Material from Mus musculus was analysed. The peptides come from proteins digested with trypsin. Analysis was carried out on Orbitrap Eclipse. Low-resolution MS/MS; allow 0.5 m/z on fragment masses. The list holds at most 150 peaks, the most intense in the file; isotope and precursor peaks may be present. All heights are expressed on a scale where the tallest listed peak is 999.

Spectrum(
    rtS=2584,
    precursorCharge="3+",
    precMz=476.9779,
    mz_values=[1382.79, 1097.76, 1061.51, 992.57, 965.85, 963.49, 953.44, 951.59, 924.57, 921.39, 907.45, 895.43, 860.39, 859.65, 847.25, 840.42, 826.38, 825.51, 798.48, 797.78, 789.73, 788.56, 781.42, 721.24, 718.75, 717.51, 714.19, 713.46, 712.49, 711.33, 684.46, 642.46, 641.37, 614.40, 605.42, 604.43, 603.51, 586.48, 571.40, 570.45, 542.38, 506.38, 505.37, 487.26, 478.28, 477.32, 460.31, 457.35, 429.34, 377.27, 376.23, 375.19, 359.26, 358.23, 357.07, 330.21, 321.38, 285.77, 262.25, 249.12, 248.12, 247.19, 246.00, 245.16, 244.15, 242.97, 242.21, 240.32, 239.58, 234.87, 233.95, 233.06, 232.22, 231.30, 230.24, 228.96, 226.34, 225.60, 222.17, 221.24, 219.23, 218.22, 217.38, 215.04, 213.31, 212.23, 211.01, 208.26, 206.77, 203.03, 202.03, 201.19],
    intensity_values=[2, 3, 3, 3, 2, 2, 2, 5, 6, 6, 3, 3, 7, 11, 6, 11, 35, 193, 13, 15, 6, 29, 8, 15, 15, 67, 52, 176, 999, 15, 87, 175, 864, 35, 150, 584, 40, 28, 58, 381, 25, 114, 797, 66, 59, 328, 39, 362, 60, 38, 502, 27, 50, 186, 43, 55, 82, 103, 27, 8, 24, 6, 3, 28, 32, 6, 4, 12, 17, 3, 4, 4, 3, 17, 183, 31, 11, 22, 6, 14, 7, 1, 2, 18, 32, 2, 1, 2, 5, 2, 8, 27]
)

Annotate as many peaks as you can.
* 285.77 = b3++
* 321.38 = b4++
* 330.21 = a1
* 358.23 = b1
* 376.23 = y1
* 377.27 = y1 isotope
* 429.34 = a2
* 457.35 = b2
* 505.37 = y2
* 506.38 = y2 isotope
* 542.38 = a3
* 570.45 = b3
* 571.40 = b3 isotope
* 586.48 = y3-H2O
* 604.43 = y3
* 605.42 = y3 isotope
* 641.37 = b4
* 642.46 = b4 isotope
* 684.46 = a5
* 712.49 = b5
* 713.46 = b5 isotope
* 717.51 = y4
* 788.56 = y5
* 789.73 = y5 isotope
* 825.51 = b6
* 826.38 = b6 isotope

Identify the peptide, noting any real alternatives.
[+229.1629]-QVLAAIVEK[+229.1629] (near certain)

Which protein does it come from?
Phosphoacetylglucosamine mutase (Pgm3, Q9CYR6), residues 104 to 112.

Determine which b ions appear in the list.
b1, b2, b3, b4, b5 and b6.

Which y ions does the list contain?
y1, y2, y3, y4 and y5.

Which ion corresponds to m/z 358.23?
m/z 358.23 is due to b1, that is, the first residue (Q), charge 1+.